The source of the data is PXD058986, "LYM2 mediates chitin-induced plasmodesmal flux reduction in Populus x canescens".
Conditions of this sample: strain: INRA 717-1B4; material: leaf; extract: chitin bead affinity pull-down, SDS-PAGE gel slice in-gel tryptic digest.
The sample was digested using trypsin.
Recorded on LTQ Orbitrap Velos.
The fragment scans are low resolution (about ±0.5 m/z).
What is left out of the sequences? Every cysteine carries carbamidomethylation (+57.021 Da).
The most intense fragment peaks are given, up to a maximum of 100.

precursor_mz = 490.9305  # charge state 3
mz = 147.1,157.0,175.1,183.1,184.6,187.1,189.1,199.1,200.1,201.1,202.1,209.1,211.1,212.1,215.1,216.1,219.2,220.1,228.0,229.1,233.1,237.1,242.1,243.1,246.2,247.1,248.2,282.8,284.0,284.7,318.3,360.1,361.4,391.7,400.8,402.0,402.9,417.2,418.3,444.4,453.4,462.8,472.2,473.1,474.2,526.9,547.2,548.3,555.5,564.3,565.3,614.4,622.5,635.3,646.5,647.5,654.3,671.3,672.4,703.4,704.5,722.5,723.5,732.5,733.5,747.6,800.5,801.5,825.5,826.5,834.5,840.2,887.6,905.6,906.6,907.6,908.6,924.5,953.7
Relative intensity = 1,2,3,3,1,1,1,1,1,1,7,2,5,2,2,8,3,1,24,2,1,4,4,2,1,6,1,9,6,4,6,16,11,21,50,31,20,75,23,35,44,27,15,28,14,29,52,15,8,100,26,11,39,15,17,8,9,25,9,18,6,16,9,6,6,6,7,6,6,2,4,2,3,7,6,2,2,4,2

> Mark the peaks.
b2-NH3	211.1
b2	228.0
y8-H2O++	391.7
y8++	400.8
b10++	462.8
y10++	473.1
y5	547.2
y5 isotope	548.3
b6	614.4
y13++	622.5
y6	646.5
y6 isotope	647.5
b7	671.3
b7 isotope	672.4
y7	703.4
y7 isotope	704.5
y8	800.5
b9	825.5
b9 isotope	826.5
b10	924.5

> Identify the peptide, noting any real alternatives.
INPTTSGPGVSALEK, 0.98

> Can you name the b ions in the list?
b2, b6, b7, b9 and b10.

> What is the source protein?
ATP synthase subunit beta, chloroplastic (atpB, A4GYR7, Populus trichocarpa), residues 3 to 17 (other genes whose proteins hold it: 4).